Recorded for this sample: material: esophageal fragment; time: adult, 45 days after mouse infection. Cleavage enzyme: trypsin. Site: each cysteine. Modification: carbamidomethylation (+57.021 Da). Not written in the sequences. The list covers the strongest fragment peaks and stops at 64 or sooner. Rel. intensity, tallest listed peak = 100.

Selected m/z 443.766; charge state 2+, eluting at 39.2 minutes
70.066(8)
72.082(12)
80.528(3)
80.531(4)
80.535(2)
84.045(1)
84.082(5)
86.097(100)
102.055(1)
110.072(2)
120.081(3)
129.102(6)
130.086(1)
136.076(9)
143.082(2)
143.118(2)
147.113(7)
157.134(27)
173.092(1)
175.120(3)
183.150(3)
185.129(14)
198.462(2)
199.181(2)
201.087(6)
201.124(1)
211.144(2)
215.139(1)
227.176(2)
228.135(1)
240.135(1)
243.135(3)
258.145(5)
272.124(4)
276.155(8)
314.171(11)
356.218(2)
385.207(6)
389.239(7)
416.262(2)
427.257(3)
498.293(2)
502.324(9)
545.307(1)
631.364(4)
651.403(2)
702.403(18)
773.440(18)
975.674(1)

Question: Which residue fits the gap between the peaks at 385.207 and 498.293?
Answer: The match is leucine or isoleucine (L/I): gap 113.086, residue mass 113.084.

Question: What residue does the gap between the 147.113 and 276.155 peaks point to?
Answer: The spacing of 129.042 matches glutamate (E), whose residue mass is 129.043.

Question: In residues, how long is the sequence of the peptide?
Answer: 8 residues.

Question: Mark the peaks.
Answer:
y1 +K	147.113
y2 +E	276.155
y3 +L	389.239
y4 +L	502.324
y5 +E	631.364
y6 +A	702.403
y7 +A	773.440
b2 +LA	185.129
b4 +AE	385.207
b5 +L	498.293
y1-H2O	129.102
y1-NH3	130.086
y2-H2O	258.145
a2	157.134
int. AA	143.082
int. AE-CO	173.092
int. LL-CO	199.181
int. AE	201.087
int. EL-CO	215.139
int. LL	227.176
int. EL	243.135
int. AAE	272.124
int. AEL	314.171
int. ELL	356.218
int. AELL	427.257
imm. E-H2O	84.045
imm. K-NH3	84.082
imm. L/I	86.097
imm. E	102.055

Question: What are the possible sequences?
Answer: LAAELLEK
Conf.: 99%
Also possible: none close